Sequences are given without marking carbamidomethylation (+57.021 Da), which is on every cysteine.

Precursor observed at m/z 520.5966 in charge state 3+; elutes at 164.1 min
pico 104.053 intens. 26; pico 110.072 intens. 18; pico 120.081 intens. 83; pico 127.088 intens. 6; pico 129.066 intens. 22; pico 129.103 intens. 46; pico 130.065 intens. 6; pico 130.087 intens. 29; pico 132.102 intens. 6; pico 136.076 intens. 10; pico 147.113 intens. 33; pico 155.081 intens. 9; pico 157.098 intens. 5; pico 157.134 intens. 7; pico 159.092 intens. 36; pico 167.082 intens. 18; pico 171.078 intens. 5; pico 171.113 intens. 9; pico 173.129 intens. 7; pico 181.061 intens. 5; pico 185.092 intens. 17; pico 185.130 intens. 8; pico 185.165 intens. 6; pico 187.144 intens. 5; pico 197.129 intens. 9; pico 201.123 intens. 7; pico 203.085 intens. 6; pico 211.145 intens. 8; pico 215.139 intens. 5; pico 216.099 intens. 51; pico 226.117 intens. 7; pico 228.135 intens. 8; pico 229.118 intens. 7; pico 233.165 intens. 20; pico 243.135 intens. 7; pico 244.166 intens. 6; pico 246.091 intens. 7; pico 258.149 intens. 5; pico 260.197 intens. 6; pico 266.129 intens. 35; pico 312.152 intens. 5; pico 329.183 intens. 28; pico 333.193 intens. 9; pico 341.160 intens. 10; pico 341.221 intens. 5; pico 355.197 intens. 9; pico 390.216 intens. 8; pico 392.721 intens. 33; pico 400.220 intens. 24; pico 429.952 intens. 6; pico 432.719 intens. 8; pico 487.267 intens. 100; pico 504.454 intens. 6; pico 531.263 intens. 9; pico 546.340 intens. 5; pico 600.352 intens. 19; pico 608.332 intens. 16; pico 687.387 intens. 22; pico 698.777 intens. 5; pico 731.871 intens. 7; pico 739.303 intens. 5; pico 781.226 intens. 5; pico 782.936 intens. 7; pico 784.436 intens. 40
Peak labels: y1 +K (147.11), y2 +W (333.19), y3 +G (390.22), y4 +P (487.27), y5 +L (600.35), y6 +S (687.39), y7 +P (784.44), y7(2+) (392.72), b2 +TN (216.10), b3 +L (329.18), b4 +A (400.22), b5 +M (531.26), y1-H2O (129.10), y1-NH3 (130.09), b3-NH3 (312.15), int PG-CO (127.09), int PG (155.08), int PS-CO (157.10), int LA-CO (157.13), int PS-H2O (167.08), int SL-CO (173.13), int PS (185.09), int LA (185.13), int SL (201.12), int AM (203.09), int LP (211.15), int NL (228.14), int MN (246.09), int PGW (341.16), int SLPG (355.20), Imm-M (104.05), Imm-W (159.09)
Best hit: TNLAMMNPSLPGWK
Confidence: almost certain, 99%
Mods: none
Chemical formula: C69H110N18O19S2
Calculated monoisotopic mass: 1558.7636 Da
Mass error: +2.8 ppm
Explained intensity: 64%
Bonds covered: 11 of 13
Protein: Phosphoenolpyruvate carboxykinase, cytosolic [GTP] (PCK1, P35558)
Protein positions: 291-304
Order taken from the database: T1-N2, M6-N7

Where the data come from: Origin (species): Homo sapiens. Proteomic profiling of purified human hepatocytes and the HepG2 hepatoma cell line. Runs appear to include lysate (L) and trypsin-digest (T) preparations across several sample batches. Experimental condition: method: Q Exactive, LC-MS/MS. The peptides result from digestion with trypsin. The spectra were recorded with HCD fragmentation.